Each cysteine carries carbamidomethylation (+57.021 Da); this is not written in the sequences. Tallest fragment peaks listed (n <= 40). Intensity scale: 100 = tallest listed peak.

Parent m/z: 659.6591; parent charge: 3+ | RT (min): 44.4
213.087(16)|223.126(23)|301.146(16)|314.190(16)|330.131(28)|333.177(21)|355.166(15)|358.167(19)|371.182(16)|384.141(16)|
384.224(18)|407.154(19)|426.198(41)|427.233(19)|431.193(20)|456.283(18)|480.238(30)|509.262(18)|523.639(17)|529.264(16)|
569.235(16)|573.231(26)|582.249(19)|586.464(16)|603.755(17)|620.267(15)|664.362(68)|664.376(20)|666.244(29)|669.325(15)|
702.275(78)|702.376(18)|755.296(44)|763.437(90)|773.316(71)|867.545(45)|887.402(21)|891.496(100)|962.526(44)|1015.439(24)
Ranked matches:
* EM[Oxidation]APQEAIEAGAVALFGEK (99%)
PTMs: oxidation on M2
Elemental formula: C86H137N21O30S
Monoisotopic mass: 1975.9561 Da
Error: -0.3 ppm
Source protein: Alanine--tRNA ligase (alaS, Q9A5C1)
Location: 629-647
Observed mass: 1975.955 Da
Residues whose order the peaks leave open: E1-Q5, I8-E9, G11-A12, A14-L15, G17-K19
Marked peaks: 213.087 [b2-CH4SO] | 333.177 [y3] | 426.198 [internal APQE] | 480.238 [y4] | 573.231 [b5] | 664.362 [y6] | 702.275 [b6] | 755.296 [b7-H2O] | 763.437 [y7] | 773.316 [b7] | 891.496 [y9] | 962.526 [y10] | 1015.439 [b9]

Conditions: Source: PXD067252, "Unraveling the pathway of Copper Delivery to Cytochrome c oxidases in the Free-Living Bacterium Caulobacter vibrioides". Species: Caulobacter vibrioides NA1000. Experimental condition: strain: NA1000; material: whole cells. Proteolytic enzyme: trypsin. Data acquired on timsTOF Pro.